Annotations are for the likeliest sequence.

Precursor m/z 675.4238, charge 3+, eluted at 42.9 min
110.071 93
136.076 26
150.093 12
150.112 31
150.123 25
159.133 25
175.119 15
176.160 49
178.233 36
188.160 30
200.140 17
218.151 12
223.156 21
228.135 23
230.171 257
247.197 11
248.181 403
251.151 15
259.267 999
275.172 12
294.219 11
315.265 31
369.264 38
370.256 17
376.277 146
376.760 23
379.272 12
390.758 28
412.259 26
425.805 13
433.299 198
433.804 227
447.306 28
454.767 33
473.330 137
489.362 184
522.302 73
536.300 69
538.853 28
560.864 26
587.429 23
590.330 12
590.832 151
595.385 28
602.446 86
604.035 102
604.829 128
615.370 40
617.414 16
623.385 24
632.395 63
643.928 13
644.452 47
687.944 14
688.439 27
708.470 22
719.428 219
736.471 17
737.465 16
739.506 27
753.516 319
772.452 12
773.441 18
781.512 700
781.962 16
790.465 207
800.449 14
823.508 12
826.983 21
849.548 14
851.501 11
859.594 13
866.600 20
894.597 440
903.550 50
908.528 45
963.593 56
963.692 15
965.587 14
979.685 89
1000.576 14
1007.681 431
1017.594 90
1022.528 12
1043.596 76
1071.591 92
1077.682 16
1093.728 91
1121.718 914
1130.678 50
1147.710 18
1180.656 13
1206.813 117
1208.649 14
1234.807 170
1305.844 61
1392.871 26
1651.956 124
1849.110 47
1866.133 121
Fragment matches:
376.277 y1 +K[TMT6plex]
433.299 y2 +G
632.395 y4 +QA
719.428 y5 +S
790.465 y6 +A
903.550 y7 +I
1017.594 y8 +N
1130.678 y9 +I
587.429 b1 +[TMT6plex]-K[TMT6plex]
294.219 b1++
644.452 b2 +G
781.512 b3 +H
894.597 b4 +I
1007.681 b5 +I
1121.718 b6 +N
1234.807 b7 +I
1305.844 b8 +A
1392.871 b9 +S
615.370 y4-NH3
772.452 y6-H2O
773.441 y6-NH3
687.944 b9-H2O++
753.516 a3
866.600 a4
979.685 a5
1093.728 a6
1206.813 a7
200.140 int IN-CO
223.156 int HI-CO
228.135 int IN
251.151 int HI
412.259 int INIA
110.071 H immonium
230.171 cleaved tag
Best match: [TMT6plex]-K[TMT6plex]GHIINIASQAGK[TMT6plex]
P(correct): 0.99
Modifications: a TMT 6/10/11-plex tag on the N-terminus, a TMT 6/10/11-plex tag on K1 and a TMT 6/10/11-plex tag on K13
Elemental formula: C82[13C]12H161N22[15N]3O23
Calculated mass: 2023.2511 Da
Intensity explained: 55%
Measured neutral mass: 2023.250 Da
Residues the ladder does not order: Q10-A11

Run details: The sample derives from Bacillus subtilis PY79. Recorded for this sample: strain: PY79; material: mature spores; extract: high pH reversed-phase peptide fraction; fraction: 8. Peptides were produced with trypsin as the protease. Recorded on Orbitrap Fusion.